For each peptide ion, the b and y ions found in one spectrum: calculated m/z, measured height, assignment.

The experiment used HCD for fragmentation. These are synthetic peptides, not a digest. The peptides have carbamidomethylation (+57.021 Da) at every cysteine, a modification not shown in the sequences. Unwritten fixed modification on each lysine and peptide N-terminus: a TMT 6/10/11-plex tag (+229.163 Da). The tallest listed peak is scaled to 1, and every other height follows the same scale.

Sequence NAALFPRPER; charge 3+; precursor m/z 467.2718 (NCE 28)
Mz:175.119 i:0.510 label:y1+
Mz:327.688 i:0.150 label:y5++
Mz:344.213 i:0.050 label:b1+
Mz:401.214 i:0.210 label:y3+
Mz:415.250 i:0.150 label:b2+
Mz:486.287 i:0.600 label:b3+
Mz:493.283 i:0.070 label:y8++
Mz:500.301 i:0.140 label:b7++
Mz:528.801 i:0.100 label:y9++
Mz:548.827 i:0.040 label:b8++
Mz:599.371 i:1.000 label:b4+
Mz:613.348 i:0.800 label:b9++
Mz:654.368 i:0.080 label:y5+
Mz:746.440 i:0.160 label:b5+

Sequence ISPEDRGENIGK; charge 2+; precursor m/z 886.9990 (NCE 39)
Mz:343.254 i:0.760 label:b1+
Mz:376.276 i:0.280 label:y1+
Mz:430.286 i:0.620 label:b2+
Mz:433.297 i:0.520 label:y2+
Mz:501.798 i:1.000 label:y7++
Mz:546.381 i:0.200 label:y3+
Mz:557.291 i:0.040 label:b8++
Mz:559.312 i:0.230 label:y8++
Mz:614.312 i:0.090 label:b9++
Mz:656.382 i:0.170 label:b4+
Mz:660.424 i:0.260 label:y4+
Mz:672.359 i:0.220 label:y10++
Mz:699.365 i:0.050 label:b11++
Mz:715.875 i:0.180 label:y11++
Mz:771.409 i:0.590 label:b5+
Mz:789.467 i:0.080 label:y5+
Mz:846.488 i:0.420 label:y6+
Mz:927.510 i:0.120 label:b6+
Mz:1002.589 i:0.420 label:y7+
Mz:1113.574 i:0.130 label:b8+
Mz:1117.616 i:0.120 label:y8+
Mz:1227.617 i:0.060 label:b9+
Mz:1340.701 i:0.040 label:b10+
Mz:1343.712 i:0.120 label:y10+
Mz:1430.744 i:0.190 label:y11+

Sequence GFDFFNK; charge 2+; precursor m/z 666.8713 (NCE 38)
Mz:287.192 i:0.240 label:b1+
Mz:376.276 i:0.280 label:y1+
Mz:434.260 i:0.140 label:b2+
Mz:490.319 i:0.260 label:y2+
Mz:549.287 i:1.000 label:b3+
Mz:637.387 i:0.190 label:y3+
Mz:696.355 i:0.210 label:b4+
Mz:784.456 i:0.350 label:y4+
Mz:843.424 i:0.120 label:b5+
Mz:899.482 i:0.070 label:y5+
Mz:957.467 i:0.090 label:b6+
Mz:1046.551 i:0.020 label:y6+

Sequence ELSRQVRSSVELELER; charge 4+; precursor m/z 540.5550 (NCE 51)
Mz:175.119 i:1.000 label:y1+
Mz:304.162 i:0.140 label:y2+
Mz:358.219 i:0.210 label:b4++
Mz:359.213 i:0.470 label:b1+
Mz:366.891 i:0.060 label:b7+++
Mz:395.902 i:0.020 label:b8+++
Mz:417.246 i:0.320 label:y3+
Mz:422.248 i:0.130 label:b5++
Mz:424.912 i:0.030 label:b9+++
Mz:457.935 i:0.030 label:b10+++
Mz:471.782 i:0.090 label:b6++
Mz:472.297 i:0.250 label:b2+
Mz:500.949 i:0.140 label:b11+++
Mz:538.644 i:0.010 label:b12+++
Mz:546.288 i:0.230 label:y4+
Mz:549.833 i:0.020 label:b7++
Mz:559.329 i:0.120 label:b3+
Mz:593.349 i:0.050 label:b8++
Mz:609.328 i:0.010 label:y10++
Mz:619.353 i:0.110 label:b14+++
Mz:636.865 i:0.040 label:b9++
Mz:658.862 i:0.040 label:y11++
Mz:659.372 i:0.210 label:y5+
Mz:686.399 i:0.030 label:b10++
Mz:715.430 i:0.060 label:b4+
Mz:750.920 i:0.080 label:b11++
Mz:788.415 i:0.110 label:y6+
Mz:887.483 i:0.020 label:y7+
Mz:942.557 i:0.020 label:b6+
Mz:974.515 i:0.030 label:y8+
Mz:1061.547 i:0.040 label:y9+

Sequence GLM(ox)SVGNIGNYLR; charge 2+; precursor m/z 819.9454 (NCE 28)
Mz:175.119 i:1.000 label:y1+
Mz:287.192 i:0.431 label:b1+
Mz:288.203 i:0.111 label:y2+
Mz:400.276 i:0.653 label:b2+
Mz:451.266 i:0.083 label:y3+
Mz:547.311 i:0.264 label:b3+
Mz:622.331 i:0.333 label:y5+
Mz:634.343 i:0.167 label:b4+
Mz:676.853 i:0.375 label:y12++
Mz:733.412 i:0.375 label:b5+
Mz:735.415 i:0.250 label:y6+
Mz:790.433 i:0.153 label:b6+
Mz:849.458 i:0.111 label:y7+
Mz:904.476 i:0.236 label:b7+
Mz:906.479 i:0.514 label:y8+
Mz:1005.548 i:0.278 label:y9+
Mz:1017.560 i:0.181 label:b8+
Mz:1074.582 i:0.111 label:b9+
Mz:1092.580 i:0.264 label:y10+
Mz:1188.624 i:0.139 label:b10+
Mz:1239.615 i:0.097 label:y11+
Mz:1352.699 i:0.097 label:y12+
Mz:1464.772 i:0.167 label:b12+

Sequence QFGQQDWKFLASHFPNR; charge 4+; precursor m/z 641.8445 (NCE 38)
Mz:120.081 i:0.570 label:F immonium
Mz:175.119 i:0.220 label:y1+
Mz:193.611 i:0.010 label:y3++
Mz:267.145 i:0.010 label:y4++
Mz:289.162 i:0.030 label:y2+
Mz:335.675 i:0.210 label:y5++
Mz:358.229 i:0.410 label:b1+
Mz:379.191 i:0.140 label:y6++
Mz:386.215 i:1.000 label:y3+
Mz:414.709 i:0.060 label:y7++
Mz:471.251 i:0.020 label:y8++
Mz:505.297 i:0.320 label:b2+
Mz:533.283 i:0.720 label:y4+
Mz:544.638 i:0.030 label:y11+++
Mz:544.785 i:0.020 label:y9++
Mz:562.319 i:0.400 label:b3+
Mz:670.342 i:0.240 label:y5+
Mz:678.032 i:0.010 label:b13+++
Mz:690.377 i:0.360 label:b4+
Mz:723.414 i:0.180 label:y10++
Mz:738.904 i:0.570 label:b8++
Mz:757.374 i:0.360 label:y6+
Mz:812.438 i:0.380 label:b9++
Mz:816.454 i:0.150 label:y11++
Mz:818.436 i:0.060 label:b5+
Mz:828.411 i:0.470 label:y7+
Mz:868.980 i:0.200 label:b10++
Mz:873.968 i:0.120 label:y12++
Mz:904.498 i:0.150 label:b11++
Mz:933.463 i:0.290 label:b6+
Mz:937.997 i:0.050 label:y13++
Mz:941.495 i:0.110 label:y8+
Mz:948.014 i:0.120 label:b12++
Mz:1016.544 i:0.010 label:b13++
Mz:1030.537 i:0.010 label:y15++
Mz:1088.564 i:0.070 label:y9+
Mz:1119.542 i:0.020 label:b7+

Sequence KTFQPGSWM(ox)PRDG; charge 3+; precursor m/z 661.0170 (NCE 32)
Mz:191.066 i:0.010 label:y2+
Mz:294.218 i:0.080 label:b1++
Mz:344.742 i:0.140 label:b2++
Mz:418.276 i:0.390 label:b3++
Mz:444.220 i:0.120 label:y4+
Mz:482.305 i:1.000 label:b4++
Mz:509.724 i:0.060 label:y9++
Mz:530.831 i:0.030 label:b5++
Mz:559.342 i:0.090 label:b6++
Mz:587.428 i:0.040 label:b1+
Mz:591.255 i:0.020 label:y5+
Mz:602.858 i:0.200 label:b7++
Mz:688.476 i:0.030 label:b2+
Mz:695.898 i:0.090 label:b8++
Mz:769.416 i:0.040 label:b9++
Mz:777.335 i:0.020 label:y6+
Mz:835.544 i:0.040 label:b3+
Mz:864.367 i:0.010 label:y7+
Mz:921.388 i:0.030 label:y8+
Mz:963.603 i:0.090 label:b4+
Mz:1018.441 i:0.140 label:y9+
Mz:1146.500 i:0.020 label:y10+

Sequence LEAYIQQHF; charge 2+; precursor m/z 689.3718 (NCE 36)
Mz:166.086 i:0.010 label:y1+
Mz:303.145 i:0.360 label:y2+
Mz:343.254 i:0.060 label:b1+
Mz:431.204 i:0.020 label:y3+
Mz:472.297 i:0.160 label:b2+
Mz:543.334 i:0.380 label:b3+
Mz:559.262 i:0.010 label:y4+
Mz:606.832 i:0.040 label:b8++
Mz:672.346 i:0.020 label:y5+
Mz:706.397 i:1.000 label:b4+
Mz:819.481 i:0.630 label:b5+
Mz:947.540 i:0.530 label:b6+
Mz:1035.489 i:0.010 label:y8+
Mz:1075.599 i:0.280 label:b7+

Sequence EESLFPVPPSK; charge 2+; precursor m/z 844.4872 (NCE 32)
Mz:359.213 i:0.060 label:b1+
Mz:376.276 i:0.050 label:y1+
Mz:463.308 i:0.020 label:y2+
Mz:488.255 i:0.080 label:b2+
Mz:560.361 i:0.070 label:y3+
Mz:575.287 i:0.110 label:b3+
Mz:657.413 i:1.000 label:y4+
Mz:688.371 i:0.280 label:b4+
Mz:756.482 i:0.030 label:y5+
Mz:835.440 i:0.490 label:b5+
Mz:853.534 i:0.300 label:y6+
Mz:932.493 i:0.070 label:b6+
Mz:1000.603 i:0.090 label:y7+
Mz:1031.561 i:0.310 label:b7+
Mz:1113.687 i:0.010 label:y8+
Mz:1200.719 i:0.020 label:y9+
Mz:1329.762 i:0.010 label:y10+

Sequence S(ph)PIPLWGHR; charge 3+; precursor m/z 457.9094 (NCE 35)
Mz:175.119 i:0.260 label:y1+
Mz:278.143 i:0.030 label:y4++
Mz:312.178 i:0.050 label:y2+
Mz:334.685 i:0.030 label:y5++
Mz:369.199 i:0.390 label:y3+
Mz:383.211 i:0.210 label:y6++
Mz:397.169 i:0.450 label:b1+
Mz:494.221 i:0.030 label:b2+
Mz:555.279 i:1.000 label:y4+
Mz:607.305 i:0.800 label:b3+
Mz:668.363 i:0.320 label:y5+
Mz:765.415 i:0.610 label:y6+
Mz:817.442 i:0.060 label:b5+

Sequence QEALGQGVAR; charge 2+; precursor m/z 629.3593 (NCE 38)
Mz:175.119 i:1.000 label:y1+
Mz:246.156 i:0.110 label:y2+
Mz:345.224 i:0.040 label:y3+
Mz:358.229 i:0.570 label:b1+
Mz:386.227 i:0.020 label:y8++
Mz:402.246 i:0.120 label:y4+
Mz:487.271 i:0.570 label:b2+
Mz:530.305 i:0.110 label:y5+
Mz:558.308 i:0.540 label:b3+
Mz:587.326 i:0.300 label:y6+
Mz:671.393 i:0.520 label:b4+
Mz:700.410 i:0.200 label:y7+
Mz:728.414 i:0.250 label:b5+
Mz:771.447 i:0.440 label:y8+
Mz:856.473 i:0.200 label:b6+
Mz:900.490 i:0.380 label:y9+
Mz:913.494 i:0.480 label:b7+
Mz:1012.562 i:0.190 label:b8+
Mz:1083.600 i:0.180 label:b9+

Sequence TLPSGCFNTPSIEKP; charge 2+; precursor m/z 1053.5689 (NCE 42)
Mz:331.218 i:1.000 label:b1+
Mz:444.302 i:0.510 label:b2+
Mz:473.328 i:0.280 label:y2+
Mz:541.355 i:0.010 label:b3+
Mz:602.371 i:0.110 label:y3+
Mz:628.387 i:0.070 label:b4+
Mz:685.408 i:0.060 label:b5+
Mz:715.455 i:0.040 label:y4+
Mz:802.487 i:0.050 label:y5+
Mz:845.439 i:0.070 label:b6+
Mz:899.540 i:0.130 label:y6+
Mz:992.507 i:0.030 label:b7+
Mz:1000.588 i:0.020 label:y7+
Mz:1106.550 i:0.080 label:b8+
Mz:1114.631 i:0.010 label:y8+
Mz:1207.598 i:0.030 label:b9+
Mz:1391.683 i:0.010 label:b11+